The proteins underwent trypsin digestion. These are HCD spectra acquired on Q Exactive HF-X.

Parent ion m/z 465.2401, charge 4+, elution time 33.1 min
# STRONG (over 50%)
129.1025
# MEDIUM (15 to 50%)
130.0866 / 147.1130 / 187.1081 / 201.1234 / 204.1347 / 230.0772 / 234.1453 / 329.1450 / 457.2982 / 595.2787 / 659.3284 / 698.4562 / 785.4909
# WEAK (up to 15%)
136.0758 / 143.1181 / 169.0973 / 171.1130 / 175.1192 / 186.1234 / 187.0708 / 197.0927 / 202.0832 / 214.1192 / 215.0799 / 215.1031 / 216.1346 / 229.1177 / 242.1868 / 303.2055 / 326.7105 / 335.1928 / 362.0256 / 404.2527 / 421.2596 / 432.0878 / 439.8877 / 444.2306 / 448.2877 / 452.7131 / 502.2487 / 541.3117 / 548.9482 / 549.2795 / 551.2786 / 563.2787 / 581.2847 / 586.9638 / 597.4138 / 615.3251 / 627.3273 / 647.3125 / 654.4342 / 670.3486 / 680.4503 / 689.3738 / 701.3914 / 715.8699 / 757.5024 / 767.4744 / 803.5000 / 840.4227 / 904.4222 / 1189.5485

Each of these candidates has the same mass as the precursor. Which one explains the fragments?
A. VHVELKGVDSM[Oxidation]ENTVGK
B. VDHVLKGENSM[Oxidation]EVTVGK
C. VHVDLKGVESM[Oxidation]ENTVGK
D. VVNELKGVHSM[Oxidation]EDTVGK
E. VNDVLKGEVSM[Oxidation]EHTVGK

(E)

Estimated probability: 99%
Peak identities:
mz,ion
129.1025,y1-H2O+
130.0866,y1-NH3+
147.1130,y1+
186.1234,a2+
187.1081,y2-NH3+
197.0927,b2-NH3+
204.1347,y2+
214.1192,b2+
303.2055,y3+
329.1450,b3+
404.2527,y4+
439.8877,y12+++
452.7131,y8++
502.2487,y9++
541.3117,y5+
548.9482,y15+++
549.2795,y15+++ isotope
563.2787,y11-CH4SO++
586.9638,y16+++
595.2787,y11++
659.3284,b12++
670.3486,y6+
715.8699,y13++
840.4227,y8-CH4SO+
904.4222,y8+
1189.5485,y11+